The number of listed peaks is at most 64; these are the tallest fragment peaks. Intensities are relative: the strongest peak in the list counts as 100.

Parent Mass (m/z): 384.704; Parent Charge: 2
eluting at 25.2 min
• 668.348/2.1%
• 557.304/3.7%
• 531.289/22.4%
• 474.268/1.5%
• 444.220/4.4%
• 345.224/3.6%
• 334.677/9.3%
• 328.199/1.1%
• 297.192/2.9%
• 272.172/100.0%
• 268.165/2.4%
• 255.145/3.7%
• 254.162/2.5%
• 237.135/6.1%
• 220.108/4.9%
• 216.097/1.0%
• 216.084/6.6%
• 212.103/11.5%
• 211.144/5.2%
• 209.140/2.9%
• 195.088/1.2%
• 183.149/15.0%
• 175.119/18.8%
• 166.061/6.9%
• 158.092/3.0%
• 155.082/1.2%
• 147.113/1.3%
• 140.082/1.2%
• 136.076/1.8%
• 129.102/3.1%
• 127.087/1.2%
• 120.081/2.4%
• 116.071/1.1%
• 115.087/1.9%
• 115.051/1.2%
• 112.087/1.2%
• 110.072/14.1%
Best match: GGPLGDPR
P(correct): 0.98
Mods: none
Elemental formula: C32H53N11O11
Matched intensity: 64%
Bond coverage: 5 of 7
Source protein: Cleavage stimulation factor subunit 2 tau variant (CSTF2T, Q9H0L4)
Protein positions: 382-389
Species: Homo sapiens
Neutral mass: 767.393 Da
Order not fixed by the main ion series: G5-D6
Annotated peaks:
imm. R-NH3 112.087
b2 115.051
int. GP-CO 127.087
int. GP 155.082
y1-NH3 158.092
y1 175.119
int. PL-CO 183.149
int. PL 211.144
b3 212.103
y2-H2O 254.162
y2-NH3 255.145
int. GPL 268.165
y2 272.172
y4 444.220
y5 557.304

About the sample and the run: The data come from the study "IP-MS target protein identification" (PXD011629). Experimental condition: material: SDS-PAGE gel band of immunoprecipitate; treatment: immunoprecipitation with monoclonal antibody; extract: antibody pull-down, in-gel digest. enzyme=trypsin. Fragmentation: HCD.